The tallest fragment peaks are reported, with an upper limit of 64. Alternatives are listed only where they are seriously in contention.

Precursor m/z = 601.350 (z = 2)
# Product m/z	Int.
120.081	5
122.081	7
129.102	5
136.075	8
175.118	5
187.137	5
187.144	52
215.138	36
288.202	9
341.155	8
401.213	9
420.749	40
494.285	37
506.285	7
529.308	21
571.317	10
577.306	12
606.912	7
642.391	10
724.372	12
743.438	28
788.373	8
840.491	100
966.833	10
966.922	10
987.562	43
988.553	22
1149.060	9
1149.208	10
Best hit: TIFPTIKPER
Conf.: 99%
Molecular formula: C56H92N14O15
Monoisotopic mass: 1200.6867 Da
Matched intensity: 71%
Bonds covered: 7 of 9
Species: Spironucleus salmonicida
Order not shown by the fragments: T1-I2, P8-E9
Fragment matches: 120.081 [imm. F]; 175.118 [y1]; 187.144 [a2]; 215.138 [b2]; 401.213 [y3]; 420.749 [y7(2+)]; 494.285 [y8(2+)]; 529.308 [y4]; 642.391 [y5]; 743.438 [y6]; 840.491 [y7]; 987.562 [y8]

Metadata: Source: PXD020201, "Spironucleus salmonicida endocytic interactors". Species of origin: Spironucleus salmonicida. Experimental condition: extract: native anti-HA co-immunoprecipitation eluate. For digestion, trypsin was used. The data come from Orbitrap Fusion Lumos.